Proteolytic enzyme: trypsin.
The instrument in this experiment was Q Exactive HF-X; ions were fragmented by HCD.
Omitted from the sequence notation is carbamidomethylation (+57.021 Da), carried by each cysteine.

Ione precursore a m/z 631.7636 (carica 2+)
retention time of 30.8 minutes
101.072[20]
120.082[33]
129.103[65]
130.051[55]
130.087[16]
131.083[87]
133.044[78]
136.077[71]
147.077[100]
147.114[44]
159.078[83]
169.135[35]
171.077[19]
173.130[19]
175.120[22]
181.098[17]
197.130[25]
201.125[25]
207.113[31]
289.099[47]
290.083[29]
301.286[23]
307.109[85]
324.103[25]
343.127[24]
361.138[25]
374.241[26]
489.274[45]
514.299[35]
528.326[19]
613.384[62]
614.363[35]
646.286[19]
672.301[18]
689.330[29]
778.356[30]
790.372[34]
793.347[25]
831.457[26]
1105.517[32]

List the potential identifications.
TDKWDFYCQ, probability 99%

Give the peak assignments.
mz,ion
101.07,immonium Q
120.08,immonium F
130.05,y1-NH3
133.04,immonium C(cam)
136.08,immonium Y
147.08,y1
290.08,y2-NH3
307.11,y2
646.29,b5
793.35,b6

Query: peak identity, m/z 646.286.
You are looking at b5 at m/z 646.286, which corresponds to the first 5 residues (TDKWD), charge 1+.

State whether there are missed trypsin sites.
Count: 1. Location: after K3.

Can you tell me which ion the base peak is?
Ion y1 is the peak at m/z 147.077: the last residue (Q), charge 1+.